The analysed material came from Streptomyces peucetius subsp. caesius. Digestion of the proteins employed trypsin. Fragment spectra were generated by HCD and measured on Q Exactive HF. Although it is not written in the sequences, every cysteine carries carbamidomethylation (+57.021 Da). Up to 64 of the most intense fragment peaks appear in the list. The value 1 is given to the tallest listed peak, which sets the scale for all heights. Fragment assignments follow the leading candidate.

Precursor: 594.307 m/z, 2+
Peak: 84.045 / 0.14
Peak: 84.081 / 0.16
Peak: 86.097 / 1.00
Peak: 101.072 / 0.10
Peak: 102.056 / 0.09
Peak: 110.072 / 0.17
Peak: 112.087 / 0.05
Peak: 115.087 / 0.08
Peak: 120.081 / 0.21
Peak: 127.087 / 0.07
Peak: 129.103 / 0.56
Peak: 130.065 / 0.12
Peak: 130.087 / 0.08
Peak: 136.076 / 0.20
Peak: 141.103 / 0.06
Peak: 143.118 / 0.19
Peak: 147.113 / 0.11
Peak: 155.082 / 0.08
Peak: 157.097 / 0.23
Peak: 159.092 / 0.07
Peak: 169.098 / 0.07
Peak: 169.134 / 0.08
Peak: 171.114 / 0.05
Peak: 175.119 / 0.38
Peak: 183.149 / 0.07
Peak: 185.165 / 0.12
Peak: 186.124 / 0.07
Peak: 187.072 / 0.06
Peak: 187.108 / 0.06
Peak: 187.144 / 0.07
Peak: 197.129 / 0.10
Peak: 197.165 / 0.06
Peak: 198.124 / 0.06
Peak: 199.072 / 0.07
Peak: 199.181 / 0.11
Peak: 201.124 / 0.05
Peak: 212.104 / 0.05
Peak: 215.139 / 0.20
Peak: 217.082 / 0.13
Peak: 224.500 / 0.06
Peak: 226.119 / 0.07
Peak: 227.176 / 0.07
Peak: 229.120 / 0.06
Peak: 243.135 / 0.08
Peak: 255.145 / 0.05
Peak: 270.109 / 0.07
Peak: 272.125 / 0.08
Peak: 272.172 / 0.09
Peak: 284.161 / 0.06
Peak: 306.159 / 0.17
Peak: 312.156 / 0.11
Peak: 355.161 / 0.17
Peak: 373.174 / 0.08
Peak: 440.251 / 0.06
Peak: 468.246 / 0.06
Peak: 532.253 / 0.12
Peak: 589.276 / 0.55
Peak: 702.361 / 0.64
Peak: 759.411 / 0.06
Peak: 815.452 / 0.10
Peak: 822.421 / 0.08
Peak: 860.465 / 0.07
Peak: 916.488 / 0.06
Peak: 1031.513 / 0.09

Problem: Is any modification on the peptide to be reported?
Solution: The answer is no.

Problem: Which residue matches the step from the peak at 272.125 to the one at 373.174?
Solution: The gap is 101.049, which matches threonine (T), residue mass 101.048.

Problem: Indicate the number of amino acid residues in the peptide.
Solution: It has 11 residues.

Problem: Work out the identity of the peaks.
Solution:
ion	m/z
y1 +R	175.12
y2 +M	306.16
y4 +PE	532.25
y5 +G	589.28
y6 +L	702.36
y7 +I	815.45
y8 +T	916.49
y9 +D	1031.51
b2 +GV	157.10
b3 +D	272.13
b4 +T	373.17
b4-H2O	355.16
b5-H2O	468.25
a2	129.10
internal GP-CO	127.09
internal LG-CO	143.12
internal GP	155.08
internal LG	171.11
internal TI-CO	187.14
internal TI-H2O	197.13
internal DT-H2O	199.07
internal IL-CO	199.18
internal TI	215.14
internal DT	217.08
internal IL	227.18
imm. E-H2O	84.05
imm. L/I	86.10
imm. E	102.06
imm. R-NH3	112.09

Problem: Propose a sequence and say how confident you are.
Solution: GVDTILGPEMR (90%)

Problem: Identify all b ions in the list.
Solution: b2, b3 and b4.

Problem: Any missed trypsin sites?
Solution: The peptide contains none.

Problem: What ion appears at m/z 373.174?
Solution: What appears at m/z 373.174 is b4, namely the first 4 residues (GVDT), charge 1+.